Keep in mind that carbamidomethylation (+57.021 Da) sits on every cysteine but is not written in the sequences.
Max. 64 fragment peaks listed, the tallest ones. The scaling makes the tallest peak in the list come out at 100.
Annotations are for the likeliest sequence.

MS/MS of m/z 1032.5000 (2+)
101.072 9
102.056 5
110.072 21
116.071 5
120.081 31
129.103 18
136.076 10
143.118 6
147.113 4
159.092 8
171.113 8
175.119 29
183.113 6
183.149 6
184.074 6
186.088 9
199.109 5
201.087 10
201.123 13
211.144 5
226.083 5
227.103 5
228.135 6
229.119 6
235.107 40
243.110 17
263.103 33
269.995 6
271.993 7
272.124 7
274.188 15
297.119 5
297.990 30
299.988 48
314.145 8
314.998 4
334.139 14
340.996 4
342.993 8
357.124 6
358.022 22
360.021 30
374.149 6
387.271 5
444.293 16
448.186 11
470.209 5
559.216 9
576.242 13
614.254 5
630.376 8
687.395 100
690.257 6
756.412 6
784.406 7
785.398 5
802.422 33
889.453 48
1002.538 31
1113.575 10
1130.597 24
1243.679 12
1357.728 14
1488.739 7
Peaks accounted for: 101.07: immonium Q, 120.08: immonium F, 143.12: internal GI-CO, 159.09: immonium W, 171.11: internal GI, 175.12: y1, 183.11: internal LS-H2O, 186.09: internal AN, 201.12: internal LS, 228.14: internal NL, 235.11: a2, 243.11: internal NQ, 263.10: b2, 274.19: y2, 314.15: internal ANQ, 334.14: b3, 374.15: internal NQM, 387.27: y3, 444.29: y4, 448.19: b4, 559.22: b5-NH3, 576.24: b5, 630.38: y5, 687.40: y6, 690.26: b6-NH3, 785.40: y7-NH3, 802.42: y7, 889.45: y8, 1002.54: y9, 1113.58: y10-NH3, 1130.60: y10, 1243.68: y11, 1357.73: y12
Top candidate: DFANQMNLQLSN[Deamidated]GWGIVR
How sure: high
Competing matches: nothing close
Mods: deamidation on N12 | Elemental formula: C90H138N26O28S | Precursor mass error: -1.9 ppm | Share of listed intensity explained: 65% | Bond coverage: 16 of 17 | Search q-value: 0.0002 | From protein: Eukaryotic translation initiation factor 3 subunit D (NCU07380, Q7S2I2) | Protein's organism: Neurospora crassa | Measured neutral mass: 2062.985 Da | Stretches of unproven order: D1-F2

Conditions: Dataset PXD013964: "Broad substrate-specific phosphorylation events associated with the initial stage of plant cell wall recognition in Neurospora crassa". Organism of origin: Neurospora crassa. Experimental condition: strain: FGSC 2489; genotype: wild type; medium: Vogel's salts, pre-grown on 2% sucrose; treatment: D-galacturonic acid + L-rhamnose; dose: 1 mM each; time: 2 minute. Peptides were produced with trypsin as the protease. These spectra were measured on Q Exactive.